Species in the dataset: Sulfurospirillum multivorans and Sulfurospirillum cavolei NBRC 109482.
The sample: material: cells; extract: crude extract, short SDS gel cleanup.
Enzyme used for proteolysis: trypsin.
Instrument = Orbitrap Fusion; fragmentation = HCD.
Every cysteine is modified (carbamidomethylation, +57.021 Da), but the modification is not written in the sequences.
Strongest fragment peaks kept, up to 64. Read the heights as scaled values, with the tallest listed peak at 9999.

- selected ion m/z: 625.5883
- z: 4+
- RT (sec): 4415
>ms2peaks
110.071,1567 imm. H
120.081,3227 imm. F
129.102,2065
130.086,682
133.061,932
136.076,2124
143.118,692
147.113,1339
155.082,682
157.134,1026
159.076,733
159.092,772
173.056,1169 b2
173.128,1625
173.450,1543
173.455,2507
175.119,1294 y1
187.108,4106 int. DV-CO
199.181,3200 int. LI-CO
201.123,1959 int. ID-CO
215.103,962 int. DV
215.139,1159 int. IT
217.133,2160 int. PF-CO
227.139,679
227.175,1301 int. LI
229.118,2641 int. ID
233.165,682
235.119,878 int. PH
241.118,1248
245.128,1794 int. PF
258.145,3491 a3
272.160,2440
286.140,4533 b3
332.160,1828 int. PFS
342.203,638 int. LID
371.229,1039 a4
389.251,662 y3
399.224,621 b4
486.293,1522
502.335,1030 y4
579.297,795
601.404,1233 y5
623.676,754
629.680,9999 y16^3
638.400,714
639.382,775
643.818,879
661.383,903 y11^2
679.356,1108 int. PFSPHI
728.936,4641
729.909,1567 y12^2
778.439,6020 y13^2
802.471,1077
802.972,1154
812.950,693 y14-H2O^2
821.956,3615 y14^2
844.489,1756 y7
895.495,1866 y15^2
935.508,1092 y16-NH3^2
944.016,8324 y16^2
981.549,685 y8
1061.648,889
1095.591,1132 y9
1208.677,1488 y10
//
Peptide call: N[Deamidated]GLIDVPFSPHIINHNEVITIR
Reliability: good
Calculated mass: 2498.3282 Da | Intensity explained: 70% | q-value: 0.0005